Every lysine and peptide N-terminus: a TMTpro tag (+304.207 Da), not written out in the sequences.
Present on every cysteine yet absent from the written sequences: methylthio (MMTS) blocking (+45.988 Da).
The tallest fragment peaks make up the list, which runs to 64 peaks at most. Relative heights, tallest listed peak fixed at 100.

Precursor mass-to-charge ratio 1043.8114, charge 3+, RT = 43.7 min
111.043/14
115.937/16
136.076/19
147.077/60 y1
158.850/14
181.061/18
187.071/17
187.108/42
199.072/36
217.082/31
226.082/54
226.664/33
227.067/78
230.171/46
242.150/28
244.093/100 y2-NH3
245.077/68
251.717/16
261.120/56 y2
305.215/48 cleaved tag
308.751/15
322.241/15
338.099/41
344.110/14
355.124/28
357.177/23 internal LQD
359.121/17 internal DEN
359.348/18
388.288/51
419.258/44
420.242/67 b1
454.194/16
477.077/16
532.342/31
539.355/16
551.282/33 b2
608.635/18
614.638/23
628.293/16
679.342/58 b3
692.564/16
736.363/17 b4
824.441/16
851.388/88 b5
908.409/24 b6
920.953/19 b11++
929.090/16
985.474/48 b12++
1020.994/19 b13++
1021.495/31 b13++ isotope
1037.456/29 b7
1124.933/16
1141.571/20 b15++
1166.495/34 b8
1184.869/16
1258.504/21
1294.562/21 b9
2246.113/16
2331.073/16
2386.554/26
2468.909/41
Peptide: DMQGDGEEQNKEALQDVEDENQ
Confidence: firm, 99%
Mods: only the fixed ones | Elemental formula: C114[13C]14H203N31[15N]4O53S | Theoretical neutral mass: 3128.4337 Da | From protein: 14-3-3 protein epsilon (YWHAE, P62258) | Location: 234-255 | Organism: Homo sapiens | Neutral mass: 3128.412 Da | Peptide ends: one end was not made by the enzyme

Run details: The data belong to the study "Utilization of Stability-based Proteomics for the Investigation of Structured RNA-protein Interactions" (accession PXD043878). The sample was obtained from Homo sapiens. The proteins underwent trypsin digestion. Instrument and fragmentation method: Orbitrap Exploris 480, HCD.